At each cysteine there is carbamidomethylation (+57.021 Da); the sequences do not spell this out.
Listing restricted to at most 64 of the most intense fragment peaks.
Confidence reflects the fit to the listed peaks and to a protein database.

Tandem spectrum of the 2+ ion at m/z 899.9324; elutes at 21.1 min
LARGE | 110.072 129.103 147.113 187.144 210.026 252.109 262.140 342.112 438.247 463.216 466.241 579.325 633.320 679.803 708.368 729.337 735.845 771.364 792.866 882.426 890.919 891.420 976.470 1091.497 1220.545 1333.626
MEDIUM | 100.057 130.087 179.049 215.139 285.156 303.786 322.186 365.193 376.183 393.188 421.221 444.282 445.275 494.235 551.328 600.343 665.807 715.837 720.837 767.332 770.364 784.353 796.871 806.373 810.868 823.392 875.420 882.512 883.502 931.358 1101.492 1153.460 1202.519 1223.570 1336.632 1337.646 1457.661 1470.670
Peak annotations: 147.113 [y1], 262.140 [y2], 376.183 [y3], 463.216 [y4], 633.320 [y6], 875.420 [y8], 976.470 [y9], 1091.497 [y10], 1220.545 [y11], 1333.626 [y12], 1470.670 [y13], 735.845 [y13 2+], 792.866 [y14 2+], 215.139 [b2], 466.241 [b4], 579.325 [b5], 708.368 [b6], 823.392 [b7], 1223.570 [b11], 129.103 [y1-H2O], 130.087 [y1-NH3], 1202.519 [y11-H2O], 784.353 [y14-NH3 2+], 806.373 [b7-NH3], 187.144 [a2], 438.247 [a4], 551.328 [a5], 890.919 [precursor-H2O 2+], 891.420 [precursor-NH3 2+], 252.109 [internal NH], 365.193 [internal INH], 494.235 [internal NHLE], 110.072 [imm(H)]
Peptide call: TINHLEN(+0.98)TNQGLSNDK
Estimated confidence: 99%
Mods: deamidation on N7; Calculated monoisotopic mass: 1797.8493 Da; Bond coverage: 13 of 15; Precursor neutral mass: 1797.850 Da; Order taken from the database: T1-I2, N9-Q10

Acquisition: The sample under study is from Actinia fragacea. Sample details: extract: SDT buffer protein extract, trypsin digest. Proteolysis: trypsin. Instrument used: Q Exactive HF. Fragmentation used: HCD.